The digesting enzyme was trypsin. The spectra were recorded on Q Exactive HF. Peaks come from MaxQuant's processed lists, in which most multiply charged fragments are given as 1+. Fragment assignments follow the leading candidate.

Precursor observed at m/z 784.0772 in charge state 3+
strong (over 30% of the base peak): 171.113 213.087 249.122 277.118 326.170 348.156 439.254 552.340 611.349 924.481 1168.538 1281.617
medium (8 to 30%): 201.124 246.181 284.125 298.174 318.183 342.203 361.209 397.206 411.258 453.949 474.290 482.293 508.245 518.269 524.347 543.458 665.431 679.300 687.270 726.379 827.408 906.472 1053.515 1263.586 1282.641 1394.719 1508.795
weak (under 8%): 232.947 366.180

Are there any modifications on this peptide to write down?
Yes, record deamidation on N16.

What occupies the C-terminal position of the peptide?
Lysine, written K.

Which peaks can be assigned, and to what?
[(246.181, "y2 +VK"), (361.209, "y3 +D"), (474.290, "y4 +L"), (611.349, "y5 +H"), (726.379, "y6 +N[+0.9840]"), (924.481, "y8 +PT"), (1053.515, "y9 +E"), (1168.538, "y10 +D"), (1281.617, "y11 +L"), (1394.719, "y12 +L"), (171.113, "b2 +AV"), (318.183, "b3 +F"), (518.269, "b5 +EA"), (906.472, "y8-H2O"), (213.087, "int(PD)"), (249.122, "int(FE-CO)"), (277.118, "int(FE)"), (284.125, "int(APD)"), (326.170, "int(PDI)"), (342.203, "int(DIL)"), (348.156, "int(FEA)"), (366.180, "int(N[+0.9840]HL)"), (397.206, "int(APDI)"), (439.254, "int(PDIL)"), (552.340, "int(PDILL)")]

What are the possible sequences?
AVFEAPDILLLDEPTN[+0.9840]HLDVK
Match confidence: 99%